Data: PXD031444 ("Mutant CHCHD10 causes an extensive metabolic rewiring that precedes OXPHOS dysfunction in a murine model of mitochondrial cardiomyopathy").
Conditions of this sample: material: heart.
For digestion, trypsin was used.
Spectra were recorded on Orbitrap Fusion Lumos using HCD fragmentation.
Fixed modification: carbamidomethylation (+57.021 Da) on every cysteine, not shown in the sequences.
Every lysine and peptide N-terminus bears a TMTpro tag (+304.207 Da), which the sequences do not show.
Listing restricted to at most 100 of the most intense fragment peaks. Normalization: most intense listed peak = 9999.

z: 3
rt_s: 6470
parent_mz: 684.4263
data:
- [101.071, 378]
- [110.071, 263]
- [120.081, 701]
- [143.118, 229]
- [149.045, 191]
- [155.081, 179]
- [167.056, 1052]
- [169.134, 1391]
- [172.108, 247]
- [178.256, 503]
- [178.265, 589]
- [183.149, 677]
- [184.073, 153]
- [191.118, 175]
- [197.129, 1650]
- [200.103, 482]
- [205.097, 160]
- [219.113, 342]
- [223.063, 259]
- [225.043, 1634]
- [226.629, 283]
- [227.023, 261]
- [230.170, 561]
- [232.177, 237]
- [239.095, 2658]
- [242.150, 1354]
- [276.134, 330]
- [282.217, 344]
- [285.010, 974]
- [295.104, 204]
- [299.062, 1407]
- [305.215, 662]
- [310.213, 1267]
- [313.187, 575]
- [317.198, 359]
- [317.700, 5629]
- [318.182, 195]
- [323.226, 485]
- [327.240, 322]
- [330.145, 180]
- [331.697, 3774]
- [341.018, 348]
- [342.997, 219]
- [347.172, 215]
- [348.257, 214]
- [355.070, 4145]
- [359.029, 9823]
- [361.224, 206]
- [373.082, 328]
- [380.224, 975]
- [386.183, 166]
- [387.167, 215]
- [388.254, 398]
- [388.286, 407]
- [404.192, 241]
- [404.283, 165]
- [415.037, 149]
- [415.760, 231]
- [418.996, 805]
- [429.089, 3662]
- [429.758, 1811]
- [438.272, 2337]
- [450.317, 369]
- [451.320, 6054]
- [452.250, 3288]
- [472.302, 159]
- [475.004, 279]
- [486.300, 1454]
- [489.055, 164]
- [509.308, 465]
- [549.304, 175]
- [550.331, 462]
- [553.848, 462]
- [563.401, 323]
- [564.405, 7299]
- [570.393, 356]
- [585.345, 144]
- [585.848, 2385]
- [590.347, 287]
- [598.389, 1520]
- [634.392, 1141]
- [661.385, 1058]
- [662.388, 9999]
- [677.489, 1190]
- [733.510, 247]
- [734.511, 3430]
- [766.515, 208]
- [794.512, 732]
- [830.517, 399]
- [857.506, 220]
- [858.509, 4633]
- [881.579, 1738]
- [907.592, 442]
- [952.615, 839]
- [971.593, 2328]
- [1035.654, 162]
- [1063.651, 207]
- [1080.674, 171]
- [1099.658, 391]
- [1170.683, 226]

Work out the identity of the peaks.
y1 +K = 451.32; y2 +L = 564.41; y3 +I = 677.49; y4 +G = 734.51; y5 +F = 881.58; y6 +A = 952.62; y7 +Q = 1080.67; b1 +M(ox) = 452.25; b2 +P = 549.30; b3 +I = 662.39; b5 +PV = 858.51; b6 +I = 971.59; b7 +Q = 1099.66; b8 +A = 1170.68; y7-NH3 = 1063.65; b3-CH4SO = 598.39; b5-CH4SO = 794.51; b6-CH4SO = 907.59; b7-CH4SO = 1035.65; a3 = 634.39; a5 = 830.52; int AFG = 276.13; int IPV = 310.21; int IQA = 313.19; int FGI = 318.18; int QAF = 347.17; int QAFG = 404.19; int PVIQ = 438.27; int PVIQA = 509.31; Imm-Q = 101.07; Imm-F = 120.08; tag ion = 305.22

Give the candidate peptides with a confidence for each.
M(ox)PIPVIQAFGILK
Reliability: high, 99%

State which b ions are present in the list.
b1, b2, b3, b5, b6, b7 and b8.

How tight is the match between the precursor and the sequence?
The calculated m/z is 684.4243, so the error is +3.0 ppm.

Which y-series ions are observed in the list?
y1, y2, y3, y4, y5, y6 and y7.

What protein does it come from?
Fumarate hydratase, mitochondrial (Fh, P97807), residues 85 to 97.